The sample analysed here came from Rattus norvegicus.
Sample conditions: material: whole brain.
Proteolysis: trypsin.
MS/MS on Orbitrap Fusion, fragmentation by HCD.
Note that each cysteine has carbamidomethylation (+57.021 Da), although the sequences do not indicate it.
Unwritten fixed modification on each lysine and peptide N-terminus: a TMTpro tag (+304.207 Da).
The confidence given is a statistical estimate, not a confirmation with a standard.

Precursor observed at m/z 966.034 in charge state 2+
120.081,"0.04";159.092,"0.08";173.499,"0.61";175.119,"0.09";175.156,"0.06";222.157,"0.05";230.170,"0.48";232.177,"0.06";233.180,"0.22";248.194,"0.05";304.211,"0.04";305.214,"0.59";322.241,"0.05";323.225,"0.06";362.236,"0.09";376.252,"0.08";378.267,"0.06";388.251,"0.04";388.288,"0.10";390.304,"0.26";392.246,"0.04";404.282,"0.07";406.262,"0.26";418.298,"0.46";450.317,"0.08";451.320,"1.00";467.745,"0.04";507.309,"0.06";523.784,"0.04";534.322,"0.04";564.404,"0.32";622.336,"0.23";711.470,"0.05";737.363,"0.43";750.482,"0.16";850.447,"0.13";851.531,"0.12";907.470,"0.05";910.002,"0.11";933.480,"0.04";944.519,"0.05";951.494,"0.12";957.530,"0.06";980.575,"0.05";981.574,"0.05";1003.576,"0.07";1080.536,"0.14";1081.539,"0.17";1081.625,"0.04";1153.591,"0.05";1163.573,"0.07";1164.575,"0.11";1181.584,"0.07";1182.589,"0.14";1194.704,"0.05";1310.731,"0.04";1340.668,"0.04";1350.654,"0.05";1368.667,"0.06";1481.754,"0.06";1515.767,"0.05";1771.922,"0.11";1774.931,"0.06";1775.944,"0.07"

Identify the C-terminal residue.
Lysine (K)

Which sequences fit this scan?
TTDDLTETWLK
Reliability: confident, 99%

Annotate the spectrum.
{"W immonium": 159.092, "tag ion": 305.214, "a1": 378.267, "b1": 406.262, "y1": 451.320, "b2": 507.309, "y2": 564.404, "b3": 622.336, "b4": 737.363, "y3": 750.482, "b5": 850.447, "y4": 851.531, "b6-H2O": 933.480, "b6": 951.494, "y5": 980.575, "y5 isotope": 981.574, "b7": 1080.536, "b7 isotope": 1081.539, "y6": 1081.625, "a8": 1153.591, "b8-H2O": 1163.573, "b8": 1181.584, "y7": 1194.704}

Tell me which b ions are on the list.
b1, b2, b3, b4, b5, b6, b7 and b8.

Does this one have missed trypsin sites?
No, none.

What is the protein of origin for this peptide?
Glia maturation factor, gamma (Gmfg, A0ABK0LHS7), residues 247 to 257.